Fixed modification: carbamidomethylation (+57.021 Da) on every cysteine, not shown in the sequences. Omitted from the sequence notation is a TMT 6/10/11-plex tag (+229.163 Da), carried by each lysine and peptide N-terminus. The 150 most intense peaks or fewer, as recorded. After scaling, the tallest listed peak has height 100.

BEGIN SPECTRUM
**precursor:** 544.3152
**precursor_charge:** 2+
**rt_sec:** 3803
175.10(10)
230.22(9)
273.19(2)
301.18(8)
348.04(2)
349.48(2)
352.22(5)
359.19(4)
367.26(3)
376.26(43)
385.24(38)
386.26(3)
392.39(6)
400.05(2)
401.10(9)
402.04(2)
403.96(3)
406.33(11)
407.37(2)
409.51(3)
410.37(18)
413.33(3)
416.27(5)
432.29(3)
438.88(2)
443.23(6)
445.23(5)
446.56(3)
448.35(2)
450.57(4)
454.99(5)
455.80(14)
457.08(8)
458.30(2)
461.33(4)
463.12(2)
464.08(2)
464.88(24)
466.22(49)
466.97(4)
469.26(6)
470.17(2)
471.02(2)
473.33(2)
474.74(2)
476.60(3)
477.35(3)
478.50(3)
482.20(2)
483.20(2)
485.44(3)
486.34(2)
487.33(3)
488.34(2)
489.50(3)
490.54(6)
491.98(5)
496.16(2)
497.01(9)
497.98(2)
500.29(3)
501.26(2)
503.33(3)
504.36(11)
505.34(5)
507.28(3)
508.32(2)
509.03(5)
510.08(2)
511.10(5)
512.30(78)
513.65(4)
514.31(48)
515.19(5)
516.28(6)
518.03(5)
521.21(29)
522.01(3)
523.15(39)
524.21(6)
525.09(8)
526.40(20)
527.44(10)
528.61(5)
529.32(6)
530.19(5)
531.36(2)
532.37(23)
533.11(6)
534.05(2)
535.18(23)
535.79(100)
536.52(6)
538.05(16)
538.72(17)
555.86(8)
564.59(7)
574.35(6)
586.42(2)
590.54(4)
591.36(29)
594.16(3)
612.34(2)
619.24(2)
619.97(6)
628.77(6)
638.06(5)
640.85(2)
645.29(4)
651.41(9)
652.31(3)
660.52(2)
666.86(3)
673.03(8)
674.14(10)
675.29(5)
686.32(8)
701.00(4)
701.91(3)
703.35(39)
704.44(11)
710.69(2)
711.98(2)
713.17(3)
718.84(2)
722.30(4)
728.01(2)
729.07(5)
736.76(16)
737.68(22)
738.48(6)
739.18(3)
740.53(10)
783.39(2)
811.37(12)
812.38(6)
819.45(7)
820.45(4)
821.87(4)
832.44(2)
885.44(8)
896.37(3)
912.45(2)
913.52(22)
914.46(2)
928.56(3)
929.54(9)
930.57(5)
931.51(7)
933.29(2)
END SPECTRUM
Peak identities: 175.10 y(1); 385.24 y(3); 386.26 y(3) 13C; 443.23 b(2); 514.31 y(4); 515.19 y(4) 13C; 535.79 p-H2O++; 574.35 b(3); 703.35 b(4); 704.44 b(4) 13C; 913.52 b(6); 914.46 b(6) 13C
Candidate peptides: {"GRMEPIR": "highly likely"}
Formula: C43[13C]4H83N14[15N]O12S
Error: -1.1 ppm
Backbone bonds with an ion: 4 of 6
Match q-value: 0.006
Measured neutral mass: 1086.616 Da
Order not shown by the fragments: G1-R2, P5-I6

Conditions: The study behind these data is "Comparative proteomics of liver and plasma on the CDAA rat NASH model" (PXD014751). The sample was sourced from Rattus norvegicus. Experimental condition: strain: Han Wistar (RjHan:WI); time: 12 weeks on diet; diet: CDAA and CSAA animals mixed in one TMT plex. Protease: trypsin. Which instrument and fragmentation? Orbitrap Fusion Lumos and CID. Fragment tolerance: 0.5 m/z.